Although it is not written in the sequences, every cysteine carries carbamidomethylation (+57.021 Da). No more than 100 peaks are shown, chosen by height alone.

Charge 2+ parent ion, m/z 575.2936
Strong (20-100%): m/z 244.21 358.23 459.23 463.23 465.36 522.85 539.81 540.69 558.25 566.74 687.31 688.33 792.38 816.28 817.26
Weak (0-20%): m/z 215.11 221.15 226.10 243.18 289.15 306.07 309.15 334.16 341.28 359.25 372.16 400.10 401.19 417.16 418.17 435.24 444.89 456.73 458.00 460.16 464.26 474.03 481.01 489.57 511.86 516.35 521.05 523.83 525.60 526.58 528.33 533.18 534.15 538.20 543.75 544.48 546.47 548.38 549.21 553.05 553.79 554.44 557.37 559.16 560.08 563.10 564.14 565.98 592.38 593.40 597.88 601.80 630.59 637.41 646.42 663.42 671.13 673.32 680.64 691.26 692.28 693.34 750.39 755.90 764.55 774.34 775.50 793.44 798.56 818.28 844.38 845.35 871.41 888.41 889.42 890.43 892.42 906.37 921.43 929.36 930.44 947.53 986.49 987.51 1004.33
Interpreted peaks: b2+ at 221.15 | y2-H2O+ at 226.10 | y2+ at 244.21 | a3+ at 306.07 | b3+ at 334.16 | y3+ at 358.23 | y3+ M+1 at 359.25 | a4+ at 435.24 | y4+ at 459.23 | y4+ M+1 at 460.16 | b4+ at 463.23 | b4+ M+1 at 464.26 | y8++ at 465.36 | y5+ at 558.25 | y5+ M+1 at 559.16 | p-H2O++ at 566.74 | b5+ at 592.38 | b5+ M+1 at 593.40 | b6-H2O+ at 673.32 | y6+ at 687.31 | y6+ M+1 at 688.33 | b6+ at 691.26 | b6+ M+1 at 692.28 | b7-H2O+ at 774.34 | b7-H2O+ M+1 at 775.50 | b7+ at 792.38 | b7+ M+1 at 793.44 | y7+ at 816.28 | y7+ M+1 at 817.26 | b8-H2O+ at 888.41 | b8-NH3+ at 889.42 | b8-NH3+ M+1 at 890.43 | b8+ at 906.37 | y8+ at 929.36 | y8+ M+1 at 930.44 | y9+ at 986.49 | y9+ M+1 at 987.51
Candidate peptides:
  YGIEEVTNPK (confidence 0.99)
Mods: none
Calculated mass: 1148.5714 Da
Precursor error: +1.1 ppm
Matched intensity: 63%
Cleavages seen: 8 of 9
Protein: DUF1667 domain-containing protein (B2M23_13980, A0A0U3FDK3)
Precursor neutral mass: 1148.573 Da

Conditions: Source species: Eubacterium limosum. The sample: strain: ATCC 8486; genome: CP019962.1; material: cells; treatment: gamma-butyrobetaine as growth substrate; dose: 50 mM; medium: defined anaerobic low salt medium. Cleavage enzyme: trypsin. The instrument used was Orbitrap Fusion. Fragment masses are of low resolution, good to about 0.5 m/z.